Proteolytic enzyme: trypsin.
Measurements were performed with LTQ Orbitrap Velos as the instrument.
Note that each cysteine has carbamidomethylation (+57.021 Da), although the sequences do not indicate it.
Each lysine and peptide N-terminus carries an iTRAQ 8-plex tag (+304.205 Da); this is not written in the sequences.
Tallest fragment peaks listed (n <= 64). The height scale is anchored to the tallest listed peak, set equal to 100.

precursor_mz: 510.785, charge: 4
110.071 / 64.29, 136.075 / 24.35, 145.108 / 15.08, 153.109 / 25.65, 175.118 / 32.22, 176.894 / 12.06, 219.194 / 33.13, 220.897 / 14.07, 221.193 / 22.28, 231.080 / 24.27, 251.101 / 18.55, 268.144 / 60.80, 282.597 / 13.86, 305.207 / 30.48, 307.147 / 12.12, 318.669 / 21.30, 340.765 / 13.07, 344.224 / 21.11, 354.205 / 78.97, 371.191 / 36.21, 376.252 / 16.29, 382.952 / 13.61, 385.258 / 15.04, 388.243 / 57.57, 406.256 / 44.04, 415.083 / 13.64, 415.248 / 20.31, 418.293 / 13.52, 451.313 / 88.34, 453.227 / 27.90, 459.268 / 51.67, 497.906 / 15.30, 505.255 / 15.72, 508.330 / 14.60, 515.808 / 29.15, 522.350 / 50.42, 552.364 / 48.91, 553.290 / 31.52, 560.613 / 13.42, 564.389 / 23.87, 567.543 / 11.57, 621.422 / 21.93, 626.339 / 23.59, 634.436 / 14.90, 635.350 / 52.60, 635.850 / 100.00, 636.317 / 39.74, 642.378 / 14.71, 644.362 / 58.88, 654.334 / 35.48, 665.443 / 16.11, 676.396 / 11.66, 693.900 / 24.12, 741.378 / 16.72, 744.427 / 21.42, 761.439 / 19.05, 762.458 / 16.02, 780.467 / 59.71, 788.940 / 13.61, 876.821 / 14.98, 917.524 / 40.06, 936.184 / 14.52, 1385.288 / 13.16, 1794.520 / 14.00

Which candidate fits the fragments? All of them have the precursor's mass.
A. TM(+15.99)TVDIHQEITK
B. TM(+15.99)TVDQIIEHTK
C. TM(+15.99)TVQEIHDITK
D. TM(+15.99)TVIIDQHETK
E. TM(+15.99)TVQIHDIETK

TM(+15.99)TVQEIHDITK, choice C.

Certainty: 99%
Peak labels:
110.071  Imm-H
305.207  cleaved tag
371.191  QEI internal
406.256  b1
451.313  y1
459.268  y5++
515.808  y6++
552.364  y2
553.290  b2
626.339  a3
635.350  y8-H2O++
635.850  y8-NH3++
636.317  b3-H2O
644.362  y8++
654.334  b3
665.443  y3
693.900  y9++
762.458  y4-H2O
780.467  y4
917.524  y5